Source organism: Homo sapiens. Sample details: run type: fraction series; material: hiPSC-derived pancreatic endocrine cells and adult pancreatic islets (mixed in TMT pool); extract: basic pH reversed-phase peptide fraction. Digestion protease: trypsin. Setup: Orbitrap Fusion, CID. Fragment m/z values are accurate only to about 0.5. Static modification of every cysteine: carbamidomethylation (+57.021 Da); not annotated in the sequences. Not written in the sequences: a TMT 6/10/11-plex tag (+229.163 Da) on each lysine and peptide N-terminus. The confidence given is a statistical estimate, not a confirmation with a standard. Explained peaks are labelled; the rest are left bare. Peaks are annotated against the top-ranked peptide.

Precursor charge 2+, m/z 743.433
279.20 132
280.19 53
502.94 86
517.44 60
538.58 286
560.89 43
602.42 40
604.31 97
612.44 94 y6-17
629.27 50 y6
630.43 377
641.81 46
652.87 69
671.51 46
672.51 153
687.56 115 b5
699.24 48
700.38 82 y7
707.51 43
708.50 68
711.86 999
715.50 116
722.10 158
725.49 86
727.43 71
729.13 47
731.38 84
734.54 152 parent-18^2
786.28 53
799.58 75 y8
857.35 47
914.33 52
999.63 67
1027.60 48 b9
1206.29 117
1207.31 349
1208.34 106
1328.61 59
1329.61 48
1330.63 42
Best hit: GSLAEVAGLQVGR (confidence 0.90)
PTMs: only the fixed ones
Chemical formula: C61[13C]4H113N18[15N]O20
Intensity explained: 13%
Bond coverage: 4 of 12
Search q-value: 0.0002
Source protein: Phosphatidylinositol 3,4,5-trisphosphate-dependent Rac exchanger 1 protein (PREX1, Q8TCU6)
Position in protein: 654-666
Taxon: Homo sapiens
Observed mass: 1484.851 Da